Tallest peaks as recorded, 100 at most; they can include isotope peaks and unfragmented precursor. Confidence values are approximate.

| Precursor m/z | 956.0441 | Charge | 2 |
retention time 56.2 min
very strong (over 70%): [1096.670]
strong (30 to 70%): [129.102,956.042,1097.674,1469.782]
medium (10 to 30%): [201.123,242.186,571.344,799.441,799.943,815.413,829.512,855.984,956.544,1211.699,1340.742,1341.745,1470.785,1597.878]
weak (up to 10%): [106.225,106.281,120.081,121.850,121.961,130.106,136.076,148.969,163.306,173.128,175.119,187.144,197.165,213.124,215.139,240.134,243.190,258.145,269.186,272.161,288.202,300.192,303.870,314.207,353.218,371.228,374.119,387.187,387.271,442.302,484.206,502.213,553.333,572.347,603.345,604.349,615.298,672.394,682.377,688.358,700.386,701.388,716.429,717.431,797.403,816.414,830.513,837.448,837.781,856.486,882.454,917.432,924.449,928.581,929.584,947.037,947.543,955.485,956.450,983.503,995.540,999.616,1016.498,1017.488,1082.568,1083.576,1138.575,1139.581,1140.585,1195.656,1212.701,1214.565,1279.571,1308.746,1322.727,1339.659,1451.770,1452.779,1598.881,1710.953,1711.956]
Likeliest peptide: SLLKEEDPAVLISEVLR (confidence 0.99)
Modifications: none
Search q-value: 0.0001
From protein: Mitochondrial fission regulator 1-like (MTFR1L, Q9H019)
Location: 261-277
Protein's organism: Homo sapiens
Observed mass: 1910.074 Da
Peak annotations:
- a2, 173.128
- y1, 175.119
- b2, 201.123
- KE-H2O internal, 240.134
- LK internal, 242.186
- LK internal 13C, 243.190
- KE internal, 258.145
- y2, 288.202
- b3, 314.207
- LKE-H2O internal, 353.218
- LKE internal, 371.228
- EED internal, 374.119
- KEE internal, 387.187
- y3, 387.271
- b4, 442.302
- KEED internal, 502.213
- b5-H2O, 553.333
- b5, 571.344
- b5 13C, 572.347
- y5, 603.345
- y5 13C, 604.349
- a6, 672.394
- b6-H2O, 682.377
- b6, 700.386
- b6 13C, 701.388
- y6, 716.429
- y6 13C, 717.431
- b7-H2O, 797.403
- y14++, 799.441
- y14++ 13C, 799.943
- b7, 815.413
- b7 13C, 816.414
- y7, 829.512
- y7 13C, 830.513
- y15++, 855.984
- y15++ 13C, 856.486
- y8, 928.581
- y8 13C, 929.584
- p-H2O++, 947.037
- p-H2O++ 13C, 947.543
- p++, 956.042
- p++ 13C, 956.544
- b9, 983.503
- y9, 999.616
- b10, 1082.568
- b10 13C, 1083.576
- y10, 1096.670
- y10 13C, 1097.674
- b11, 1195.656
- y11, 1211.699
- y11 13C, 1212.701
- b12, 1308.746
- y12-H2O, 1322.727
- y12, 1340.742
- y12 13C, 1341.745
- y13-H2O, 1451.770
- y13-H2O 13C, 1452.779
- y13, 1469.782
- y13 13C, 1470.785
- y14, 1597.878
- y14 13C, 1598.881
- y15, 1710.953
- y15 13C, 1711.956

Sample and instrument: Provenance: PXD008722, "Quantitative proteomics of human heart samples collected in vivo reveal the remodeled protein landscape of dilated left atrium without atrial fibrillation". Organism: Homo sapiens. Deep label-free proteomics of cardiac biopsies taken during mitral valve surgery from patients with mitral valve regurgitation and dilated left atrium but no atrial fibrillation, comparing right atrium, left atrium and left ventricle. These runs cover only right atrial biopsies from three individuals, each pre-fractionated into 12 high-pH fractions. Recorded for this sample: material: right atrium biopsy; clinical group: mitral valve regurgitation; fraction: 10. Proteolysis was carried out with trypsin. Instrument = Q Exactive; fragmentation = HCD.